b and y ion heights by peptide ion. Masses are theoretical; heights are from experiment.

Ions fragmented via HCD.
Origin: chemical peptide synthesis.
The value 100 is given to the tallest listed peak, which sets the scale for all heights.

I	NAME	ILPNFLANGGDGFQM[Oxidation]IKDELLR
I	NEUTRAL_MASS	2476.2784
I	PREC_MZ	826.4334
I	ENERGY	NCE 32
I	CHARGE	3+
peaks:
175.12  39 y1
227.18  41 b2
530.33  27 y4
645.36  33 y5
683.36  26 y11²⁺
773.45  21 y6
797.90  62 y14²⁺
854.92  51 y15²⁺
890.44  100 y16²⁺
946.98  53 y17²⁺
1020.51  36 y18²⁺
1126.06  30 y20²⁺
1365.72  19 y11
//

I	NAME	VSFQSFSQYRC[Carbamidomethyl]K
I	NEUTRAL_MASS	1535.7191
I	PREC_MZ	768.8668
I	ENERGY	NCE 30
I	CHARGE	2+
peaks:
187.11  13 b2
307.14  13 y2
334.18  3 b3
462.23  5 b4
463.24  10 y3
538.25  5 y8²⁺
602.28  23 y9²⁺
626.31  20 y4
675.82  82 y10²⁺
719.33  65 y11²⁺
754.37  20 y5
841.40  56 y6
988.47  37 y7
1075.50  100 y8
1203.56  28 y9
1230.59  4 b10
1350.63  5 y10
//

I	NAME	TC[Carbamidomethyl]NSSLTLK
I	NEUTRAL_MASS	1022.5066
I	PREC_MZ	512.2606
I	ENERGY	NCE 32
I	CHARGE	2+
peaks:
147.11  42 y1
260.20  24 y2
262.09  44 b2
361.24  28 y3
376.13  4 b3
461.74  19 y8²⁺
474.33  8 y4
561.36  21 y5
648.39  48 y6
762.44  100 y7
922.47  14 y8
//

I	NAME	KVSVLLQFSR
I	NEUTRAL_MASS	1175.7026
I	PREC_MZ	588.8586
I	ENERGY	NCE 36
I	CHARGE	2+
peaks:
175.12  5 y1
228.17  6 b2
262.15  3 y2
315.20  2 b3
409.22  3 y3
414.27  2 b4
527.36  1 b5
537.28  10 y4
650.36  20 y5
763.45  28 y6
862.51  13 y7
949.55  100 y8
1048.61  30 y9
//

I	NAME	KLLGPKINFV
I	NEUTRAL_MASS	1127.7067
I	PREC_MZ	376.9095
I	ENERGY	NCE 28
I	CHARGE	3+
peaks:
118.09  100 y1
242.19  18 b2
265.15  16 y2
355.27  42 b3
375.77  6 b7²⁺
412.29  17 b4
432.79  31 b8²⁺
506.32  8 b9²⁺
509.34  13 b5
637.44  14 b6
717.43  6 y6
750.52  9 b7
864.57  10 b8
//

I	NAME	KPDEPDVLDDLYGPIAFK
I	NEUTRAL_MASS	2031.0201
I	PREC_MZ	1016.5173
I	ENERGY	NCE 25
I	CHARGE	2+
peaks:
147.11  11 y1
226.15  56 b2
294.18  27 y2
341.18  42 b3
365.22  32 y3
470.22  66 b4
575.36  15 y5
632.38  44 y6
682.30  21 b6
777.87  16 b14²⁺
781.37  13 b7
795.44  13 y7
834.41  16 b15²⁺
869.93  13 b16²⁺
894.46  15 b8
908.52  21 y8
943.46  17 b17²⁺
952.47  84 y17²⁺
1009.48  32 b9
1023.55  43 y9
1124.51  35 b10
1138.58  14 y10
1237.59  16 b11
1251.66  36 y11
1350.73  40 y12
1400.66  42 b12
1457.68  29 b13
1562.81  100 y14
1667.82  20 b15
1691.85  35 y15
1738.85  13 b16
1806.88  57 y16
1885.92  10 b17
1903.93  11 y17
//

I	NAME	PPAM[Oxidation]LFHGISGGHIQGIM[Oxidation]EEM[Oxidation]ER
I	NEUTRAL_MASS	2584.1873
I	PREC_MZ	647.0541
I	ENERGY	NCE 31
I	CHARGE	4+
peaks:
175.12  15 y1
405.70  44 b7²⁺
413.19  8 b4
434.21  64 b8²⁺
440.22  36 b13³⁺
490.75  6 b9²⁺
520.60  29 b15³⁺
526.27  16 b5
539.60  40 b16³⁺
577.30  8 b17³⁺
580.24  20 y4
591.29  45 b12²⁺
638.29  20 y17³⁺
659.82  100 b13²⁺
673.34  39 b6
709.28  25 y5
780.39  6 b15²⁺
803.35  21 y14²⁺
808.90  13 b16²⁺
830.05  16 y22³⁺
859.90  10 y15²⁺
888.41  32 y16²⁺
1026.42  53 y8
1154.48  20 y9
1181.58  8 b12
//

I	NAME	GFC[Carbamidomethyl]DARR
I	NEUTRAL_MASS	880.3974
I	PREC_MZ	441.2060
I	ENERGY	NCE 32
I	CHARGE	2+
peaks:
175.12  100 y1
205.10  15 b2
259.15  8 y4²⁺
339.16  30 y5²⁺
402.26  9 y3
412.70  13 y6²⁺
517.28  11 y4
677.31  8 y5
707.29  11 b6
//

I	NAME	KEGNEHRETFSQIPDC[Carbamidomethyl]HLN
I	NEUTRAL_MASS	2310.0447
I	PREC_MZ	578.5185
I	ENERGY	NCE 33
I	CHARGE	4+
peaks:
133.06  11 y1
246.14  2 y2
258.14  2 b2
361.17  1 b9³⁺
378.16  35 y6²⁺
383.20  8 y3
410.20  3 b10³⁺
434.70  1 y7²⁺
439.21  8 b11³⁺
481.89  6 b12³⁺
490.73  1 b8²⁺
541.25  8 b9²⁺
542.25  1 y9²⁺
543.23  13 y4
558.25  1 b5
614.79  17 b10²⁺
615.78  3 y10²⁺
658.30  39 b11²⁺
695.31  1 b6
722.33  100 b12²⁺
755.31  71 y6
778.88  8 b13²⁺
868.40  3 y7
1315.60  1 b11
//

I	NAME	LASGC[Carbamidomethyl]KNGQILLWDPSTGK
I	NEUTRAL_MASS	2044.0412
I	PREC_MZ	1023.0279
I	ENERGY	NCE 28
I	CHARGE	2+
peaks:
305.18  3 y3
489.27  100 y5
604.29  26 y6
617.31  4 b6
778.93  5 y14²⁺
790.37  17 y7
903.46  11 y8
916.43  6 b9
930.97  17 y17²⁺
1016.54  14 y9
1029.51  14 b10
1142.60  11 b11
1255.68  12 b12
1314.71  4 y12
1441.76  12 b13
1556.79  32 b14
//

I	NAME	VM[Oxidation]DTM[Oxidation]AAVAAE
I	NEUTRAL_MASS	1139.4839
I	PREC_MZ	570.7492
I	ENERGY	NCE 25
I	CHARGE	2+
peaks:
148.06  88 y1
219.10  100 y2
247.11  2 b2
290.13  35 y3
362.14  2 b3
389.20  10 y4
460.24  2 y5
463.19  2 b4
531.28  1 y6
610.22  5 b5
681.26  23 b6
752.30  82 b7
851.36  45 b8
894.39  5 y9
922.40  28 b9
993.44  5 b10
//

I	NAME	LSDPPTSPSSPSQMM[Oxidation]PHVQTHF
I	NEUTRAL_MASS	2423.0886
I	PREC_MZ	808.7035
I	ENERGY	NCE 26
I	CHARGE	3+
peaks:
316.15  20 b3
413.20  24 b4
698.34  42 b7
728.33  20 y12²⁺
771.85  21 y13²⁺
863.89  100 y15²⁺
865.43  19 y7
907.40  37 y16²⁺
1006.45  88 y18²⁺
1012.47  17 y8
1054.98  55 y19²⁺
//

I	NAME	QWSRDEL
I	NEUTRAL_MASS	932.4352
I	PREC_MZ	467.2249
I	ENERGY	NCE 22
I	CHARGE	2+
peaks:
132.10  72 y1
261.14  3 y2
279.64  1 b4²⁺
315.15  13 b2
337.16  1 b5²⁺
376.17  3 y3
401.68  29 b6²⁺
402.18  12 b3
403.20  4 y6²⁺
532.27  18 y4
558.28  2 b4
619.30  100 y5
673.31  3 b5
802.35  7 b6
805.38  14 y6
//

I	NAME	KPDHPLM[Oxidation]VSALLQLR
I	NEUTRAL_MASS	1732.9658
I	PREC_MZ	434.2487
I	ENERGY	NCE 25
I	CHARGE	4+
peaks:
175.12  7 y1
208.63  3 y3²⁺
226.15  2 b2
265.18  13 y4²⁺
279.14  2 b7³⁺
288.20  25 y2
321.72  4 y5²⁺
341.18  6 b9³⁺
341.18  6 b3
344.69  1 b6²⁺
357.24  1 y6²⁺
364.86  1 b10³⁺
416.26  100 y3
418.21  18 b7²⁺
467.74  17 b8²⁺
478.24  3 b4
511.26  24 b9²⁺
529.35  72 y4
546.78  93 b10²⁺
603.32  66 b11²⁺
642.43  12 y5
659.86  5 b12²⁺
688.38  2 b6
713.47  7 y6
723.89  1 b13²⁺
835.41  1 b7
1092.55  7 b10
1205.63  1 b11
//